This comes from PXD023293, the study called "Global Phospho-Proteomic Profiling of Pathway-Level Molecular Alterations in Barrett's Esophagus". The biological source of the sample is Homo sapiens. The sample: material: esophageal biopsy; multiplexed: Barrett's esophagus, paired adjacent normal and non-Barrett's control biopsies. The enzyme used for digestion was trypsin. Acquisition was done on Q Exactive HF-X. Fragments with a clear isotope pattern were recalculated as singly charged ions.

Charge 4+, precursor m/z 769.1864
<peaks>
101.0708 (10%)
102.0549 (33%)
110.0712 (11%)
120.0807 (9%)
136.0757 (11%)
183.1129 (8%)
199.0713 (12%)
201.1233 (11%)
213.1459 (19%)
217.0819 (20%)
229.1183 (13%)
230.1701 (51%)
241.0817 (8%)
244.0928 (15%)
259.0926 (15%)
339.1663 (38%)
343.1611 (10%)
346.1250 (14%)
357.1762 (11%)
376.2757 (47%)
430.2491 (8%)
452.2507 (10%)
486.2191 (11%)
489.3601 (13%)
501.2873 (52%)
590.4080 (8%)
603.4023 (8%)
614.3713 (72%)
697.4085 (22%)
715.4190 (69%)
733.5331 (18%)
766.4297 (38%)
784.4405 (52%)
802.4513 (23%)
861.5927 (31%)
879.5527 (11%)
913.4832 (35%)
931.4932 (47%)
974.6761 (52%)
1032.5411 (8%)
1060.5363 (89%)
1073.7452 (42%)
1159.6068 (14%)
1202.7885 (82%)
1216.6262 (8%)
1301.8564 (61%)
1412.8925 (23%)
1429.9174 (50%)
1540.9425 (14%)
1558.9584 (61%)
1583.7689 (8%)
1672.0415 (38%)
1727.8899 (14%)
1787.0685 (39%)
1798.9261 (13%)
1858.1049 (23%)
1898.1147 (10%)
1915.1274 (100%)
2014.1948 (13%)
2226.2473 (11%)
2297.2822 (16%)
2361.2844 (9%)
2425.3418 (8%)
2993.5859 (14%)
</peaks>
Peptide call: [TMT6plex]-EAALTSEEVGADLEQVEVLQK[TMT6plex]K[TMT6plex]
Certainty: very high
Error: +0.1 ppm; Backbone bonds with an ion: 20 of 21; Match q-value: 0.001; Observed mass: 3072.716 Da; Stretches of unproven order: E1-A2
Interpreted peaks:
376.2757  y1+
733.5331  y2+
861.5927  y3+
974.6761  y4+
1073.7452  y5+
1202.7885  y6+
1301.8564  y7+
1429.9174  y8+
1558.9584  y9+
1672.0415  y10+
1787.0685  y11+
1858.1049  y12+
1915.1274  y13+
2014.1948  y14+
430.2491  b2+
501.2873  b3+
614.3713  b4+
715.4190  b5+
802.4513  b6+
931.4932  b7+
1060.5363  b8+
1159.6068  b9+
1216.6262  b10+
1412.8925  y8-NH3+
1540.9425  y9-H2O+
1898.1147  y13-NH3+
697.4085  b5-H2O+
784.4405  b6-H2O+
913.4832  b7-H2O+
1032.5411  a8+
199.0713  internal SE-H2O
201.1233  internal EV-CO
217.0819  internal SE
229.1183  internal EV
241.0817  internal EE-H2O
244.0928  internal GAD
259.0926  internal EE
339.1663  internal EQV-H2O
343.1611  internal VGAD
346.1250  internal SEE
357.1762  internal EQV
486.2191  internal DLEQ
101.0708  imm. Q
102.0549  imm. E
230.1701  intact tag